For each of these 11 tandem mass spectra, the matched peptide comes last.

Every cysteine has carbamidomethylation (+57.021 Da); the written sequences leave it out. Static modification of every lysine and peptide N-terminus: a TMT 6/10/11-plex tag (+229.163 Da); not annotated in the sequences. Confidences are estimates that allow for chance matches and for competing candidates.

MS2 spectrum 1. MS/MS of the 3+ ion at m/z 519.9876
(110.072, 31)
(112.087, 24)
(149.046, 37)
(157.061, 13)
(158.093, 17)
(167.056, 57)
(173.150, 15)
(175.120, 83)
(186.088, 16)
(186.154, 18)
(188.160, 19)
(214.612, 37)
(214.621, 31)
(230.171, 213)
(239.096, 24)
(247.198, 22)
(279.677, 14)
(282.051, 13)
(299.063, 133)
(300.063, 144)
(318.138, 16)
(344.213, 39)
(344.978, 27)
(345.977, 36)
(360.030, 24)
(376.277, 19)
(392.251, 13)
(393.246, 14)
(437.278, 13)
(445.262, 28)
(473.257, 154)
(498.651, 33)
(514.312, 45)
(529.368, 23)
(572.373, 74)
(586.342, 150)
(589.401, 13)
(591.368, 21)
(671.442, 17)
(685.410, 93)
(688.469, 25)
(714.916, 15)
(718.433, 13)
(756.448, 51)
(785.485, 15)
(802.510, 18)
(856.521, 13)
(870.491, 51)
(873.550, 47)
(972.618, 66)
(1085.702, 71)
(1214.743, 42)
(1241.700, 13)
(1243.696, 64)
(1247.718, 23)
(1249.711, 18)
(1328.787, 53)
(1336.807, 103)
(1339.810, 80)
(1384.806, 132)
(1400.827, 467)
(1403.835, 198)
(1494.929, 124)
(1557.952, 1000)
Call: NEIVANVGKR
How sure: 0.99
Theoretical neutral mass: 1556.9404 Da
Precursor mass error: +0.4 ppm
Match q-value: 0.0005
Peak labels: 112.09 (imm R-NH3); 158.09 (y1-NH3); 175.12 (y1); 230.17 (intact tag); 344.21 (b1); 393.25 (y5-NH3²⁺); 437.28 (y6²⁺); 445.26 (a2); 473.26 (b2); 514.31 (parent-NH3³⁺); 572.37 (y3-NH3); 586.34 (b3); 589.40 (y3); 671.44 (y4-NH3); 685.41 (b4); 688.47 (y4); 756.45 (b5); 785.49 (y5-NH3); 802.51 (y5); 856.52 (y6-NH3); 870.49 (b6); 873.55 (y6); 972.62 (y7); 1085.70 (y8); 1214.74 (y9); 1557.95 (parent)

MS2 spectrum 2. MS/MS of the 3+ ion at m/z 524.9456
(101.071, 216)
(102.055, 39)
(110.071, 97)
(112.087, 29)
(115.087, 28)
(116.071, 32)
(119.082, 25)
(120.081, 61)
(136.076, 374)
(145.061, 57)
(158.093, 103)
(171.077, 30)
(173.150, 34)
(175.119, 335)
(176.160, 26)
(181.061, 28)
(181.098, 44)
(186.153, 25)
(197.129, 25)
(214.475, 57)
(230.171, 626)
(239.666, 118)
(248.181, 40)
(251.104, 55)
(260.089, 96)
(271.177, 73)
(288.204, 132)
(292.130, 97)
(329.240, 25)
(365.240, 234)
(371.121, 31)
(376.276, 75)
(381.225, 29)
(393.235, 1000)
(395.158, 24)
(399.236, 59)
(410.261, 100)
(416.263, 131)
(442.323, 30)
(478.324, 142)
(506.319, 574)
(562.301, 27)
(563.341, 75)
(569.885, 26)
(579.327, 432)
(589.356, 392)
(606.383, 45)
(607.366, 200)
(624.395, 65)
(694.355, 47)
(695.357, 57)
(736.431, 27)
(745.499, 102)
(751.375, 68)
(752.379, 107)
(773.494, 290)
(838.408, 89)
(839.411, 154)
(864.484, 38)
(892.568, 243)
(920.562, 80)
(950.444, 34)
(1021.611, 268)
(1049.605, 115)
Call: YITQSGDYQLR
How sure: 0.99
Theoretical neutral mass: 1571.8147 Da
Precursor mass error: +0.2 ppm
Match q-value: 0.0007
Peak labels: 101.07 (imm Q); 112.09 (imm R-NH3); 136.08 (imm Y); 145.06 (int(SG)); 158.09 (y1-NH3); 175.12 (y1); 230.17 (intact tag); 260.09 (int(SGD)); 271.18 (y2-NH3); 288.20 (y2); 292.13 (int(YQ)); 365.24 (a1); 393.24 (b1); 399.24 (y3-NH3); 416.26 (y3); 478.32 (a2); 506.32 (b2); 562.30 (y4-NH3); 579.33 (y4); 589.36 (b3-H2O); 607.37 (b3); 694.36 (y5); 751.38 (y6); 838.41 (y7)

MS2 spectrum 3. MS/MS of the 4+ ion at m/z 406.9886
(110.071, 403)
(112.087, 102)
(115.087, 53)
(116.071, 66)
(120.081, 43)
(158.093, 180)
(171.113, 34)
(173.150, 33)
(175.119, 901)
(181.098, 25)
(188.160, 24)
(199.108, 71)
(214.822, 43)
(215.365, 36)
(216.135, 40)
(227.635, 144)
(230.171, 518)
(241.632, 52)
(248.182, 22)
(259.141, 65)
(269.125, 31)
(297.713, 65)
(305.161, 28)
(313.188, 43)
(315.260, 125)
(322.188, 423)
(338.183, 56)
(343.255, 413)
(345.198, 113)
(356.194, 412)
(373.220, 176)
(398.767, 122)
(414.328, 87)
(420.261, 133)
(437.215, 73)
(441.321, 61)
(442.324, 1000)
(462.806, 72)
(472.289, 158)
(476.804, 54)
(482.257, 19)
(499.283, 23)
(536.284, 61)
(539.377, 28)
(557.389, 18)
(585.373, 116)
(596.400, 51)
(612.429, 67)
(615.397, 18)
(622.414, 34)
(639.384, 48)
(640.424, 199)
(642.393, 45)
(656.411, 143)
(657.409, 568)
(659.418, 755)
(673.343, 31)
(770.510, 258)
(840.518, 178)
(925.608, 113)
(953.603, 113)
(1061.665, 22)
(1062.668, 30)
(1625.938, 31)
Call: DHKLHVDFR
How sure: 0.99
Theoretical neutral mass: 1623.9251 Da
Precursor mass error: +0.1 ppm
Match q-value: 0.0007
Peak labels: 110.07 (imm H); 112.09 (imm R-NH3); 120.08 (imm F); 158.09 (y1-NH3); 175.12 (y1); 230.17 (intact tag); 241.63 (b2²⁺); 305.16 (y2-NH3); 322.19 (y2); 345.20 (b1); 420.26 (b3²⁺); 437.22 (y3); 476.80 (b4²⁺); 482.26 (b2); 536.28 (y4); 673.34 (y5)

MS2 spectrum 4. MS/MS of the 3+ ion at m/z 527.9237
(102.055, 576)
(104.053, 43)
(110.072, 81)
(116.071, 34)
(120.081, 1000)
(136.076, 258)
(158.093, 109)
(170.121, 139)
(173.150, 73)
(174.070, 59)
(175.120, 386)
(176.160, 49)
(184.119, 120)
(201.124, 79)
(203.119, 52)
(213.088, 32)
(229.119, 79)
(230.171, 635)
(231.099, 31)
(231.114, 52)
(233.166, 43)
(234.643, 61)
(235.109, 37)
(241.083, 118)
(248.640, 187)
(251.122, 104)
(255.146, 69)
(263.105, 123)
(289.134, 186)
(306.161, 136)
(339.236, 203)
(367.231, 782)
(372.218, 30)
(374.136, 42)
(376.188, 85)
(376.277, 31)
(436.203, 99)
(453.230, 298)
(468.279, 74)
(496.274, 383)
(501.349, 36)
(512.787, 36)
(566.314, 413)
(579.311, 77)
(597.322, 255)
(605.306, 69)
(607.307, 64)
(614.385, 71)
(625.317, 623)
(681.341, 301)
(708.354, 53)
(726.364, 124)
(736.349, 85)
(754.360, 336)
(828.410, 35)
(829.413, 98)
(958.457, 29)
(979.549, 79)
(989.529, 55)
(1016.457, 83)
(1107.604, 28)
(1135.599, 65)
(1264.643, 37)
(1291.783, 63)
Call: HEEEFDLFMR
How sure: 0.99
Theoretical neutral mass: 1580.7496 Da
Precursor mass error: -0.2 ppm
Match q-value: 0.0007
Peak labels: 102.06 (imm E); 104.05 (imm M); 110.07 (imm H); 120.08 (imm F); 158.09 (y1-NH3); 175.12 (y1); 184.12 (b1²⁺); 201.12 (int(DL-CO)); 229.12 (int(DL)); 230.17 (intact tag); 235.11 (int(FD-CO)); 248.64 (b2²⁺); 263.11 (int(FD)); 289.13 (y2-NH3); 306.16 (y2); 339.24 (a1); 367.23 (b1); 376.19 (int(FDL)); 436.20 (y3-NH3); 453.23 (y3); 468.28 (a2); 496.27 (b2); 566.31 (y4); 597.32 (a3); 607.31 (b3-H2O); 625.32 (b3); 681.34 (y5); 726.36 (a4); 736.35 (b4-H2O); 754.36 (b4); 828.41 (y6); 1016.46 (b6)

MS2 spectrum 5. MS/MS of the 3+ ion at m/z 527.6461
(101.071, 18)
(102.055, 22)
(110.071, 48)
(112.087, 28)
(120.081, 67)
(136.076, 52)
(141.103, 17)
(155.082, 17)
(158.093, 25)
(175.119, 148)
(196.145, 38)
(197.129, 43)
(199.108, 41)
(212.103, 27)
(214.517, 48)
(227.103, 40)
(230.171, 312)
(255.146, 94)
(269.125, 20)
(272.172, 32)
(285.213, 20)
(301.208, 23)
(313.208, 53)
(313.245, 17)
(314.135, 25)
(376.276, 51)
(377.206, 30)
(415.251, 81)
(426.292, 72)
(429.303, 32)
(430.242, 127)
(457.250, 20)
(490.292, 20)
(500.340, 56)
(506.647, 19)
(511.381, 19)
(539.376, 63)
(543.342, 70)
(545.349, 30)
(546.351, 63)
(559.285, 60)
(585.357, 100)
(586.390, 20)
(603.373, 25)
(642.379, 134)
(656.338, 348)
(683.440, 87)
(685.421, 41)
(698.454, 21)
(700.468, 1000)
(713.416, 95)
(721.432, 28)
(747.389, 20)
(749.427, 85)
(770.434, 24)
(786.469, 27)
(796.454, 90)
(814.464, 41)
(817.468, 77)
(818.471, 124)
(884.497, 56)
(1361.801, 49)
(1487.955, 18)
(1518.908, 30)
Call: M(ox)LIYDPAKR
How sure: 0.98
Theoretical neutral mass: 1579.9162 Da
Precursor mass error: +0.2 ppm
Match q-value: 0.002
Peak labels: 112.09 (imm R-NH3); 136.08 (imm Y); 158.09 (y1-NH3); 175.12 (y1); 230.17 (intact tag); 377.21 (b1); 426.29 (b2-CH4SO); 490.29 (b2); 539.38 (b3-CH4SO); 586.39 (y3-NH3); 603.37 (b3); 683.44 (y4-NH3); 700.47 (y4); 817.47 (b5-CH4SO)

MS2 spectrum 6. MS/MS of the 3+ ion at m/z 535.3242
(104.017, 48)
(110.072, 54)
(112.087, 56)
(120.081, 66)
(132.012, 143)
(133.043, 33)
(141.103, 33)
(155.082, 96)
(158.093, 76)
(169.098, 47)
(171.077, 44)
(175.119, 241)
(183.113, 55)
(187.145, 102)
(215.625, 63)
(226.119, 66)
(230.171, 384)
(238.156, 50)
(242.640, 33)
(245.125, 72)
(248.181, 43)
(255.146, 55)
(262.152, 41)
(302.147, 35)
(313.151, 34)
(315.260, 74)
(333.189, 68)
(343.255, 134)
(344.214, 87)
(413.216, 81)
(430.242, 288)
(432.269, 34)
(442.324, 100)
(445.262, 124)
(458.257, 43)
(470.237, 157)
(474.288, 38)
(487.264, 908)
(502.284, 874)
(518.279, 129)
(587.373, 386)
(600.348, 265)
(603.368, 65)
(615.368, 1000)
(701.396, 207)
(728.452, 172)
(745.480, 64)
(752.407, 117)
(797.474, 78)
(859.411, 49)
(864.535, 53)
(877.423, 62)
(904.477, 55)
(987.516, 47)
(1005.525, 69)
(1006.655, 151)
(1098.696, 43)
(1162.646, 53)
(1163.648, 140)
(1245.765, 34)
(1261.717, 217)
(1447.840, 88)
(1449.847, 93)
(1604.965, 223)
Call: LVPSDKFSPR
How sure: 0.90
Theoretical neutral mass: 1602.9499 Da
Precursor mass error: +0.5 ppm
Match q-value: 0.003
Peak labels: 112.09 (imm R-NH3); 120.08 (imm F); 158.09 (y1-NH3); 175.12 (y1); 230.17 (intact tag); 245.13 (y4-NH3²⁺); 255.15 (y2-NH3); 315.26 (a1); 343.26 (b1); 432.27 (y5²⁺); 442.32 (b2); 1098.70 (b6); 1162.65 (y8); 1245.77 (b7); 1261.72 (y9)

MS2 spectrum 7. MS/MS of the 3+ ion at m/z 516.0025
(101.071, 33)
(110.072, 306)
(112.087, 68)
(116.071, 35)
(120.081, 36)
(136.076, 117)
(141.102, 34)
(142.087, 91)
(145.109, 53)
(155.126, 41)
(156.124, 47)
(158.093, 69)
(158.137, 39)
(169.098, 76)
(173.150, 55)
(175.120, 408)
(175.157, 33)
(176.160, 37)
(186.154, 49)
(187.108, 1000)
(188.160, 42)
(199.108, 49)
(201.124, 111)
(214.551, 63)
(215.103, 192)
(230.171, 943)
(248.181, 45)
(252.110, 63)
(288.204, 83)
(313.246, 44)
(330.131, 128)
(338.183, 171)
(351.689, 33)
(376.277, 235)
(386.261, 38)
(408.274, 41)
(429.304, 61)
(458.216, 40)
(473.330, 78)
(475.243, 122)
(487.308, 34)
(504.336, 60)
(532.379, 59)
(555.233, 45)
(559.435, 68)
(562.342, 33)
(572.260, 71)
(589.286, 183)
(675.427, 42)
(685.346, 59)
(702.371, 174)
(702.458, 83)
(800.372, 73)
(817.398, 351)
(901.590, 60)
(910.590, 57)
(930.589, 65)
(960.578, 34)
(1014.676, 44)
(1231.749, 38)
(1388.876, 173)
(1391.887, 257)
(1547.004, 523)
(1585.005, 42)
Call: KGPSTIQK
How sure: 0.90
Theoretical neutral mass: 1544.9859 Da
Precursor mass error: -0.1 ppm
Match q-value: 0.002
Peak labels: 101.07 (imm Q); 230.17 (intact tag); 376.28 (y1); 487.31 (y2-NH3); 504.34 (y2); 559.44 (a1)

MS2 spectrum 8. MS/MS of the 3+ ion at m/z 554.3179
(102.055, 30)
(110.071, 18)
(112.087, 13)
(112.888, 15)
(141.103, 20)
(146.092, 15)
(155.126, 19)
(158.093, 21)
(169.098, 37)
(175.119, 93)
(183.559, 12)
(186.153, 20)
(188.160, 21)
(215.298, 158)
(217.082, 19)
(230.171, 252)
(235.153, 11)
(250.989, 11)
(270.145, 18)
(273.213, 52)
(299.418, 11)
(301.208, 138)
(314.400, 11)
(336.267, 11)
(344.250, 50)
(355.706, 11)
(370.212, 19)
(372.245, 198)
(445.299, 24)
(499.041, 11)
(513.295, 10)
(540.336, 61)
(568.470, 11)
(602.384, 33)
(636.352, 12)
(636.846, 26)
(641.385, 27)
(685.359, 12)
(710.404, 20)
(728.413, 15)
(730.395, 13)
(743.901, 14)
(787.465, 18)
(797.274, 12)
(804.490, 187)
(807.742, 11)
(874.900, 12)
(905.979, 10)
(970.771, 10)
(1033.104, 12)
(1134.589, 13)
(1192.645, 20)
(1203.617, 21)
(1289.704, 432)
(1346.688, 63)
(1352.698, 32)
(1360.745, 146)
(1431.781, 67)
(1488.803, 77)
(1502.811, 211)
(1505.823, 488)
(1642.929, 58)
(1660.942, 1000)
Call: AAPATSEGQSKR
How sure: 0.99
Theoretical neutral mass: 1659.9310 Da
Precursor mass error: +0.5 ppm
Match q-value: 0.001
Peak labels: 102.06 (imm E); 112.09 (imm R-NH3); 158.09 (y1-NH3); 175.12 (y1); 230.17 (intact tag); 270.15 (int(PAT)); 273.21 (a1); 301.21 (b1); 344.25 (a2); 372.25 (b2); 540.34 (b4); 602.38 (y3-NH3); 636.35 (y10-H2O²⁺); 636.85 (y10-NH3²⁺); 641.39 (b5); 710.40 (b6-H2O); 728.41 (b6); 787.47 (y5-NH3); 804.49 (y5); 1192.65 (y9); 1289.70 (y10); 1360.75 (y11); 1660.94 (parent)

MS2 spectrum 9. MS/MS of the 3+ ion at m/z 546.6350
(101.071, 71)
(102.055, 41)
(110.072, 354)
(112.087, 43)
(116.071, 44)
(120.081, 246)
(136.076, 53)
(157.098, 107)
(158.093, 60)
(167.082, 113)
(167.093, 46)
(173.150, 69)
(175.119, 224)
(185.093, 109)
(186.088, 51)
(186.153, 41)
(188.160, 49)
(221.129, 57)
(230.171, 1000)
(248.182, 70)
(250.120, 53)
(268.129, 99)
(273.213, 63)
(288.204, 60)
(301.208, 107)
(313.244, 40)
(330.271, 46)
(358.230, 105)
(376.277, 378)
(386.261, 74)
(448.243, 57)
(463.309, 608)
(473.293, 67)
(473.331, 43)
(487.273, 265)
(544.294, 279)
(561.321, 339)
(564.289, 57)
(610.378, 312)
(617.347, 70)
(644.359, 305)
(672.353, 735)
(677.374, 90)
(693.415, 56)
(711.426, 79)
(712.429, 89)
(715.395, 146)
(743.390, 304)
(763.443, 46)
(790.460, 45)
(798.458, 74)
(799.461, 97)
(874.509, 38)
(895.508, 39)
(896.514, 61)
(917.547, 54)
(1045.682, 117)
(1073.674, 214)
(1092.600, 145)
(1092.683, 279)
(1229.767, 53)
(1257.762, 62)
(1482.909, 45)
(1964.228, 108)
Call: AGEGQAPSTFSK
How sure: 0.99
Theoretical neutral mass: 1636.8826 Da
Precursor mass error: +0.3 ppm
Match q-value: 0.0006
Peak labels: 101.07 (imm Q); 102.06 (imm E); 120.08 (imm F); 230.17 (intact tag); 273.21 (a1); 301.21 (b1); 358.23 (b2); 376.28 (y1); 463.31 (y2); 487.27 (b3); 544.29 (b4); 610.38 (y3); 644.36 (a5); 672.35 (b5); 693.42 (y4-H2O); 711.43 (y4); 715.40 (a6); 743.39 (b6); 798.46 (y5); 895.51 (y6)

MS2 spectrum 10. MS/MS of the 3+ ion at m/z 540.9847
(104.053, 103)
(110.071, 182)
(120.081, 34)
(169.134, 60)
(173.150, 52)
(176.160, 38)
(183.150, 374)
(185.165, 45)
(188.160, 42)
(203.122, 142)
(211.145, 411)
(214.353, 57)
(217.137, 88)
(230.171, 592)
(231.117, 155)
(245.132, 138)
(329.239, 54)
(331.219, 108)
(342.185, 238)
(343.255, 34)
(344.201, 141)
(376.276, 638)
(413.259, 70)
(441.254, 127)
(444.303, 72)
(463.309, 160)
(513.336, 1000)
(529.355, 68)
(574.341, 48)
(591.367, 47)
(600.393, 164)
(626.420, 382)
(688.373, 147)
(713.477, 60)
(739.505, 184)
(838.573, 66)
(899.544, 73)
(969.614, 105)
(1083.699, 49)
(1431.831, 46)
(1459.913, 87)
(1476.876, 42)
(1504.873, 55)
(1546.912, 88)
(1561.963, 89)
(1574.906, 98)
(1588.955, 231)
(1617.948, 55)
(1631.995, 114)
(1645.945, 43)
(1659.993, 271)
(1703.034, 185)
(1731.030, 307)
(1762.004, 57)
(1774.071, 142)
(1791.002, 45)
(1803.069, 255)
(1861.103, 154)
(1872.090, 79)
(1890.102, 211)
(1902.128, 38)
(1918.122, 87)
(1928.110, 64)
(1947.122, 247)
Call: VISALADMQSK
How sure: 0.90
Theoretical neutral mass: 1619.9322 Da
Precursor mass error: +0.0 ppm
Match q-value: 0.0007
Peak labels: 104.05 (imm M); 230.17 (intact tag); 329.24 (b1); 376.28 (y1); 463.31 (y2); 529.36 (b3); 574.34 (y3-NH3); 591.37 (y3); 600.39 (b4); 713.48 (b5); 899.54 (b7)

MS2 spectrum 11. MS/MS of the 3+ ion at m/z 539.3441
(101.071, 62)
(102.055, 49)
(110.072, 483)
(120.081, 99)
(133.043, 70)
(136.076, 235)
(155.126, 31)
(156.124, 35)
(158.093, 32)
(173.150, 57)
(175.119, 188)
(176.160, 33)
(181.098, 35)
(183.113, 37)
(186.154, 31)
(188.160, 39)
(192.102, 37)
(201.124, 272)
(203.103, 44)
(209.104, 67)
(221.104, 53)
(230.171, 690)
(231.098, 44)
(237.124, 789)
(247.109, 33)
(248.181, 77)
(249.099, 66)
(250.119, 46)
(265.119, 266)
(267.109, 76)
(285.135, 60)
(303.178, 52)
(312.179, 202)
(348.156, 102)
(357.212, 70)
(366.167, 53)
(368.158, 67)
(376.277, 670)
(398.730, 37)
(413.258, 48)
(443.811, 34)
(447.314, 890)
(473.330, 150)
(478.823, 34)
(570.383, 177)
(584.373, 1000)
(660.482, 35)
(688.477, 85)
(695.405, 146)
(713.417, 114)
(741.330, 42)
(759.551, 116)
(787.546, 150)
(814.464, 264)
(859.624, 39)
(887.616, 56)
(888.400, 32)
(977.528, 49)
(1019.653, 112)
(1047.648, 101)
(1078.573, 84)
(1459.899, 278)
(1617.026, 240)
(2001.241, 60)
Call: TKVVCPPK
How sure: 0.90
Theoretical neutral mass: 1615.0100 Da
Precursor mass error: +0.3 ppm
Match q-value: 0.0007
Peak labels: 133.04 (imm C(cam)); 230.17 (intact tag); 376.28 (y1); 443.81 (b4²⁺); 473.33 (y2); 570.38 (y3); 660.48 (a2); 688.48 (b2); 759.55 (a3); 787.55 (b3)

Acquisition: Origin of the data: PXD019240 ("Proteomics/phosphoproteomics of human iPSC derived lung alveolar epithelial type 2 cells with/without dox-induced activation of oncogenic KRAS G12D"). The sample originates from Homo sapiens. Peptides were generated by digestion with trypsin. Instrument used: Q Exactive HF-X. Multiply charged fragments may be listed at their singly charged m/z, since the data were charge-deconvoluted.